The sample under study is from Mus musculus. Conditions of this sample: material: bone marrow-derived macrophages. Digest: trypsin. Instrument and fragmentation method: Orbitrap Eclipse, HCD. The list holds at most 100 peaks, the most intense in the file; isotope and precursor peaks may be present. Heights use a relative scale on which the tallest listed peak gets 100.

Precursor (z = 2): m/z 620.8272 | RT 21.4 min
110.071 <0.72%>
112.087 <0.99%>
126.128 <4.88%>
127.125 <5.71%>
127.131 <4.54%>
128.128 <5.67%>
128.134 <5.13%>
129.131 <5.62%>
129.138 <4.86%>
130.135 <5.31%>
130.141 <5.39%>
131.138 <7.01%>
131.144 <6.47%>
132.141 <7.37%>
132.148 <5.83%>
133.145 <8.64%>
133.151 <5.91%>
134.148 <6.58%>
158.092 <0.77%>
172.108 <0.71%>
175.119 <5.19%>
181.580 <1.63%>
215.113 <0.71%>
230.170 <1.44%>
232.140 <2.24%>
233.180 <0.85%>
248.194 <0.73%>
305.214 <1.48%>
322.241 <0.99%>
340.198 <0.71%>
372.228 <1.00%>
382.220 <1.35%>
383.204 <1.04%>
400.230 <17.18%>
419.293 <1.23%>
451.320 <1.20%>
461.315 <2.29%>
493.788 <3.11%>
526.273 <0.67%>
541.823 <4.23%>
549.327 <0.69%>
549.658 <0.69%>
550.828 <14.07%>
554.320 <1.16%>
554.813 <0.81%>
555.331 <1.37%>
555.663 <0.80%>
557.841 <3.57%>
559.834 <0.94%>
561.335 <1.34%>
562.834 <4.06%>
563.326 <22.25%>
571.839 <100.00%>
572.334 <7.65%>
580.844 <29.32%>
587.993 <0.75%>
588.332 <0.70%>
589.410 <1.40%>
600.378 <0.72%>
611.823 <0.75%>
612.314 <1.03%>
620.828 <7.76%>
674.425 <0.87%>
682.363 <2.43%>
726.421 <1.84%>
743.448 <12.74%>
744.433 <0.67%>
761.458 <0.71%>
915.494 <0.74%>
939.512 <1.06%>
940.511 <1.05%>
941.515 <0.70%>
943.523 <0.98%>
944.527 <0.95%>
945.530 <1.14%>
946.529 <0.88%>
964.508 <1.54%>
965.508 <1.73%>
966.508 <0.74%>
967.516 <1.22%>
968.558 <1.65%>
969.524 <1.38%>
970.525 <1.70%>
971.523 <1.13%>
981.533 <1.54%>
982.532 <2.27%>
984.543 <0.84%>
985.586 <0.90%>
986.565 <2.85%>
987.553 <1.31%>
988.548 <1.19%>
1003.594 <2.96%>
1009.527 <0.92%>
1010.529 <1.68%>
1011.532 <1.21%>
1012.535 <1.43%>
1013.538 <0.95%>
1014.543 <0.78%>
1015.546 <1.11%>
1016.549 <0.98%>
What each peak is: 175.119 = y(1); 232.140 = y(2); 400.230 = y(4); 461.315 = b(1); 674.425 = b(4); 1009.527 = b(7); 158.092 = y(1)-NH3; 215.113 = y(2)-NH3; 382.220 = y(4)-H2O; 383.204 = y(4)-NH3; 526.273 = y(6)-H3PO4; 682.363 = y(8)-H3PO4; 600.378 = b(3)-NH3; 743.448 = b(5)-H3PO4; 372.228 = b(5)-H3PO4^2; 968.558 = b(8)-H3PO4; 589.410 = a(3); 571.839 = prec-H3PO4^2; 611.823 = prec-H2O^2; 612.314 = prec-NH3^2; 620.828 = prec^2; 112.087 = imm. R-NH3; 305.214 = cleaved tag; 126.128 = reporter; 127.125 = reporter; 127.131 = reporter; 128.128 = reporter; 128.134 = reporter; 129.131 = reporter; 129.138 = reporter; 130.135 = reporter; 130.141 = reporter; 131.138 = reporter; 131.144 = reporter; 132.141 = reporter; 132.148 = reporter; 133.145 = reporter; 133.151 = reporter; 134.148 = reporter
Ranking:
#1 (tmtpro)-RGVGS(ph)PAGR: 99%
Chemical formula: C42[13C]7H87N16[15N]2O17P
Monoisotopic mass: 1239.6410 Da
Cleavages seen: 5 of 8
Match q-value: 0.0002
Order not shown by the fragments: G2-G4, P6-A7